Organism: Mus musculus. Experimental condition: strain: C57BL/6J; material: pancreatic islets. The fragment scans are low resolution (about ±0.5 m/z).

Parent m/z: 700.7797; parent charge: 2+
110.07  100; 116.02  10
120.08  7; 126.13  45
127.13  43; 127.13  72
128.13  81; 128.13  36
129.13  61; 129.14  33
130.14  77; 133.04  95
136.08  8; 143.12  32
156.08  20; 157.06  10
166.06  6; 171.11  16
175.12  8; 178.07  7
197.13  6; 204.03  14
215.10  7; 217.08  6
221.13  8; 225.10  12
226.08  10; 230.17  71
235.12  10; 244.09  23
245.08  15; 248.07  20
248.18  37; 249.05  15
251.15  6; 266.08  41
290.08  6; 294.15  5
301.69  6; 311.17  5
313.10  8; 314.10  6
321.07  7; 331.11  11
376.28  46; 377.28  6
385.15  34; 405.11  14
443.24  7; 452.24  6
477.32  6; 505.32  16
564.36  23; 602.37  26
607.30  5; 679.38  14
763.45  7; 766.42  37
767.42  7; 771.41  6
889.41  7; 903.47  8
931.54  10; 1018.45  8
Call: DNFEEMHRS[Phospho]R
Confidence: strong, 90%
Lower-ranked matches: none
Mods: phosphorylation on S9; Elemental formula: C53H82N19O22PS; Monoisotopic mass: 1399.5340 Da; Intensity explained: 19%; Backbone bonds with an ion: 4 of 9; From protein: Tubulin gamma-2 chain (Tubg2, Q8VCK3); Order not fixed by the main ion series: D1-N2, F3-E5, M6-H7, R8-S9
Assignments:
110.07  100 (imm. H); 116.02  10 (?)
120.08  7 (imm. F); 126.13  45 (?)
127.13  43 (?); 127.13  72 (?)
128.13  81 (?); 128.13  36 (?)
129.13  61 (?); 129.14  33 (?)
130.14  77 (?); 133.04  95 (?)
136.08  8 (?); 143.12  32 (?)
156.08  20 (?); 157.06  10 (?)
166.06  6 (?); 171.11  16 (?)
175.12  8 (y1); 178.07  7 (?)
197.13  6 (?); 204.03  14 (?)
215.10  7 (?); 217.08  6 (?)
221.13  8 (?); 225.10  12 (?)
226.08  10 (?); 230.17  71 (b2)
235.12  10 (?); 244.09  23 (y2-H3PO4)
245.08  15 (?); 248.07  20 (?)
248.18  37 (?); 249.05  15 (?)
251.15  6 (?); 266.08  41 (?)
290.08  6 (?); 294.15  5 (?)
301.69  6 (?); 311.17  5 (?)
313.10  8 (?); 314.10  6 (?)
321.07  7 (?); 331.11  11 (?)
376.28  46 (?); 377.28  6 (?)
385.15  34 (?); 405.11  14 (?)
443.24  7 (?); 452.24  6 (?)
477.32  6 (?); 505.32  16 (?)
564.36  23 (?); 602.37  26 (?)
607.30  5 (a5); 679.38  14 (?)
763.45  7 (?); 766.42  37 (y5)
767.42  7 (y5 M+1); 771.41  6 (?)
889.41  7 (?); 903.47  8 (b7)
931.54  10 (?); 1018.45  8 (?)